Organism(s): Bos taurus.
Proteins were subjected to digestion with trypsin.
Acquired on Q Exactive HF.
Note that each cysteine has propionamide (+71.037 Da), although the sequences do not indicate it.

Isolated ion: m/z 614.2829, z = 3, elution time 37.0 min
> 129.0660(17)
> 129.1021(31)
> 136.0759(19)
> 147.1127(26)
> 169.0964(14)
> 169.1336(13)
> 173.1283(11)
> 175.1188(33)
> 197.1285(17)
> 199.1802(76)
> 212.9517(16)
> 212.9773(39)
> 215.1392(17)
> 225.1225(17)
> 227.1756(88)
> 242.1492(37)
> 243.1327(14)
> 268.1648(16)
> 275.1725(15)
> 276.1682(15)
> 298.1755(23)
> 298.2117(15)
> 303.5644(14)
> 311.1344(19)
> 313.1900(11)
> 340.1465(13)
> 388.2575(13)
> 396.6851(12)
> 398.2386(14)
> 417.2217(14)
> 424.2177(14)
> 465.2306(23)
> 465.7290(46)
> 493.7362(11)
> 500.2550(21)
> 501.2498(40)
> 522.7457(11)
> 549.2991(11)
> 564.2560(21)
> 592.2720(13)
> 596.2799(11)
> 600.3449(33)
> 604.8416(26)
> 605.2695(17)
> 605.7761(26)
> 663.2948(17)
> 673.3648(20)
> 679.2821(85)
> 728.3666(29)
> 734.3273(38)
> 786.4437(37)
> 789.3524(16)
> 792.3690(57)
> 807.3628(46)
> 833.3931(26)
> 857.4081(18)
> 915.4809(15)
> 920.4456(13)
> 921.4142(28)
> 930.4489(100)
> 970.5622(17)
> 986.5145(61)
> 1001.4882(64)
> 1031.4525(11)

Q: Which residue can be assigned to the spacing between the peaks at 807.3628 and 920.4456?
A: The spacing of 113.0828 matches leucine or isoleucine (L/I), whose residue mass is 113.0841.

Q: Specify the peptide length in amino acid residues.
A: It contains 15 residues.

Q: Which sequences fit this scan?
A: TDKTMTELEIDM(ox)NQR
Certainty: 99%

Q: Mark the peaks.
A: 679.2821 is y(5) | 792.3690 is y(6) | 807.3628 is b(7) | 175.1188 is y(1) | 728.3666 is y(6)-CH4SO | 921.4142 is y(7) | 564.2560 is y(4) | 857.4081 is y(7)-CH4SO | 789.3524 is b(7)-H2O | 417.2217 is y(3) | 920.4456 is b(8) | 340.1465 is y(5)++ | 396.6851 is y(6)++
Further peaks fit a co-eluting peptide: LIAPVAEEETR (2+), giving 227.1756 is b(2) | 276.1682 is y(2) | 298.2117 is b(3) | 663.2948 is y(5) | 930.4489 is y(8) | 1001.4882 is y(9)